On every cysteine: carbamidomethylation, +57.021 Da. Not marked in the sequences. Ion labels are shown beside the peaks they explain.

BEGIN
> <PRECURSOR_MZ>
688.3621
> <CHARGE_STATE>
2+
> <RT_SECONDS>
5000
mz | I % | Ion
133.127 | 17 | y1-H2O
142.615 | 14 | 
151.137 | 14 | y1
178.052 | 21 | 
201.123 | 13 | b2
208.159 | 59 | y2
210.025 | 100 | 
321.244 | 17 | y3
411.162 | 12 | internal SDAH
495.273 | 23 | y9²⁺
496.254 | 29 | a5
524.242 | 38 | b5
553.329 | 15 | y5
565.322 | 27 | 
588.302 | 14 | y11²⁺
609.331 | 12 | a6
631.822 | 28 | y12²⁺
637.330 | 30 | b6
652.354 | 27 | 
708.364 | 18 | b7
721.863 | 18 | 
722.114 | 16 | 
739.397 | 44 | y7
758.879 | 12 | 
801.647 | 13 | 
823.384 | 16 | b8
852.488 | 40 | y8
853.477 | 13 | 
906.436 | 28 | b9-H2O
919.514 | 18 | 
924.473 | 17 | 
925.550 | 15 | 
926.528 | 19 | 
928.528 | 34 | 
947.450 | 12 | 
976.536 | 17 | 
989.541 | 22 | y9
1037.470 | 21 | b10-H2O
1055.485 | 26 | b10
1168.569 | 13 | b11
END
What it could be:
  ISDAHLADTMIGK(+4.03) 99%
Modifications: a SILAC label on K13 | Monoisotopic mass: 1374.7115 Da | Precursor error: -1.4 ppm | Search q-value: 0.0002 | Source protein: Spindlin-1 (SPIN1, Q9Y657) | Residues: 123-135 | Species: Homo sapiens | Order taken from the database: D3-A4, T9-M10

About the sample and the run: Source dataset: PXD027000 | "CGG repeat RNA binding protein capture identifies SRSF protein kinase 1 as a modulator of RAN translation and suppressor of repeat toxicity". Origin (species): Homo sapiens. The sample: strain: HEK293T; material: cells; extract: FLAG pull-down of PP7-tagged RNA. Proteins were digested with trypsin. Tandem mass spectra were obtained on Orbitrap Fusion by means of HCD fragmentation.